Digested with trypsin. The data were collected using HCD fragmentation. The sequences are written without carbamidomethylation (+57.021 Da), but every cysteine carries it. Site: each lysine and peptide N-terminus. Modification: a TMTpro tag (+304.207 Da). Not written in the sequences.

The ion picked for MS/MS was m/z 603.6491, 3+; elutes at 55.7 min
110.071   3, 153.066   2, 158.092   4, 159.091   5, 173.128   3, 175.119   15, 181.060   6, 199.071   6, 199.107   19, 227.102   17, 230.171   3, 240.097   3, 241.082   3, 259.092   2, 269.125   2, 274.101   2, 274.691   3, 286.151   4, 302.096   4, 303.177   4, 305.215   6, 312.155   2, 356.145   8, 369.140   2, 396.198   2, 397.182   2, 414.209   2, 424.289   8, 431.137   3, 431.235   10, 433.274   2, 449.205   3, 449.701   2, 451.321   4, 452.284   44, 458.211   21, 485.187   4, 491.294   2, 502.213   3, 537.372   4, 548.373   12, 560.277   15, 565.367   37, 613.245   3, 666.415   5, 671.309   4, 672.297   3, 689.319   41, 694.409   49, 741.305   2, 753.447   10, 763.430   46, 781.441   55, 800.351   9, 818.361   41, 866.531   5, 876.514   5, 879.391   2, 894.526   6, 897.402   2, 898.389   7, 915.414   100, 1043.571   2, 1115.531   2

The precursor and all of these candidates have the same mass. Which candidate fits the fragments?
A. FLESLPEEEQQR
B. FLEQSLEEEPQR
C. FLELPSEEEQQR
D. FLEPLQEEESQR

Option A.

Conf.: 99%
Annotated peaks: 175.12 -> y1, 303.18 -> y2, 431.24 -> y3, 560.28 -> y4, 689.32 -> y5, 818.36 -> y6, 915.41 -> y7, 458.21 -> y7 2+, 1115.53 -> y9, 452.28 -> b1, 565.37 -> b2, 694.41 -> b3, 781.44 -> b4, 894.53 -> b5, 158.09 -> y1-NH3, 286.15 -> y2-NH3, 414.21 -> y3-NH3, 671.31 -> y5-H2O, 672.30 -> y5-NH3, 800.35 -> y6-H2O, 897.40 -> y7-H2O, 898.39 -> y7-NH3, 449.21 -> y7-H2O 2+, 449.70 -> y7-NH3 2+, 763.43 -> b4-H2O, 876.51 -> b5-H2O, 424.29 -> a1, 537.37 -> a2, 666.42 -> a3, 753.45 -> a4, 866.53 -> a5, 199.11 -> internal PE-CO, 227.10 -> internal PE, 241.08 -> internal EE-H2O, 259.09 -> internal EE, 356.15 -> internal PEE, 485.19 -> internal PEEE, 613.25 -> internal PEEEQ, 741.31 -> internal PEEEQQ, 305.22 -> cleaved tag